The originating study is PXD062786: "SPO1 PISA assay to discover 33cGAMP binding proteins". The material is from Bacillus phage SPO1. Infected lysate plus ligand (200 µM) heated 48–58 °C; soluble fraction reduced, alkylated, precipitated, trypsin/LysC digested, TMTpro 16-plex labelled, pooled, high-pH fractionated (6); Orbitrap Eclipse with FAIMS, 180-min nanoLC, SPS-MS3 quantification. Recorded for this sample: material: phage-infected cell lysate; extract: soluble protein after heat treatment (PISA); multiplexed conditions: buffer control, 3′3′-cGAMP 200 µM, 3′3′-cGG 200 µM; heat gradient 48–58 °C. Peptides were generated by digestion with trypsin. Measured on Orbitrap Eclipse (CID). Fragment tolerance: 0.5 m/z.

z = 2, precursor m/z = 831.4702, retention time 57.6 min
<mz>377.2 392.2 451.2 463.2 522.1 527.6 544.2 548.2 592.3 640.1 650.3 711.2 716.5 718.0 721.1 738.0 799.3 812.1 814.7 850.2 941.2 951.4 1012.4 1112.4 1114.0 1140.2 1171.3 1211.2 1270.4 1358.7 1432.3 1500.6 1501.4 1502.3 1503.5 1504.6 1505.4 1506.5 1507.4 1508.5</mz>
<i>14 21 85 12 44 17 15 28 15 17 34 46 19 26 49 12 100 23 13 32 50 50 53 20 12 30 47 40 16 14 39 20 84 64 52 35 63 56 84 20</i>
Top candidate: [+304.2071]-SVGYTEAQAK[+304.2071]
Confidence: 99%
Mods: a TMTpro tag on the N-terminus and a TMTpro tag on K10
Precursor error: -1.4 ppm
Share of listed intensity explained: 46%
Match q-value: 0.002
Cleavage: one end was not made by the enzyme
Peak identities:
- y1, 451.2
- y2, 522.1
- y3, 650.3
- y4, 721.1
- y5, 850.2
- y6, 951.4
- y8, 1171.3
- y9, 1270.4
- b1, 392.2
- b3, 548.2
- b4, 711.2
- b5, 812.1
- b6, 941.2
- b7, 1012.4
- b8, 1140.2
- b9, 1211.2
- a2, 463.2
- a8, 1112.4